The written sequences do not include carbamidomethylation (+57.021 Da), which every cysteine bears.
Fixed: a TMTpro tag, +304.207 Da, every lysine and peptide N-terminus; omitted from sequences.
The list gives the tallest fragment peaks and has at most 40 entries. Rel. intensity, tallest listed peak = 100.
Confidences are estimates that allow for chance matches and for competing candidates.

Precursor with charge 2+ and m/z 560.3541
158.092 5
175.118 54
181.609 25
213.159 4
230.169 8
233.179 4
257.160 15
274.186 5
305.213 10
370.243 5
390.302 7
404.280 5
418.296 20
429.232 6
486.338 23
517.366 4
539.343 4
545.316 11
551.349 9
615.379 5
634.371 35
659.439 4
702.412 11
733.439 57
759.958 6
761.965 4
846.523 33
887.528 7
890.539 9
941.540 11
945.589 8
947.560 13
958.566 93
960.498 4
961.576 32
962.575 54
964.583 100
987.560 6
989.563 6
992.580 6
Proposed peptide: ISEVIVR
Confidence: high, 99%
Competing matches: none
Elemental formula: C44[13C]7H91N11[15N]2O14; Mass error: -4.2 ppm; Share of listed intensity explained: 42%; Bond coverage: 6 of 6; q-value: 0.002; From protein: tRNA (adenine(58)-N(1))-methyltransferase, mitochondrial (TRMT61B, Q9BVS5); Protein positions: 385-391; Neutral mass: 1118.694 Da
Fragment matches: 158.092 = y1-NH3 | 175.118 = y1 | 257.160 = y2-NH3 | 274.186 = y2 | 305.213 = cleaved tag | 370.243 = y3-NH3 | 390.302 = a1 | 418.296 = b1 | 429.232 = internal SEVI | 486.338 = y4 | 551.349 = p-H2O^2 | 615.379 = y5 | 634.371 = b3 | 702.412 = y6 | 733.439 = b4 | 846.523 = b5 | 945.589 = b6

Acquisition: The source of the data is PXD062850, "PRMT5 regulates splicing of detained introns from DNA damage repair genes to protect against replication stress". Origin (species): Homo sapiens. Experimental condition: material: Merkel cell carcinoma cells. The sample was digested using trypsin. Which instrument and fragmentation? Orbitrap Eclipse and HCD.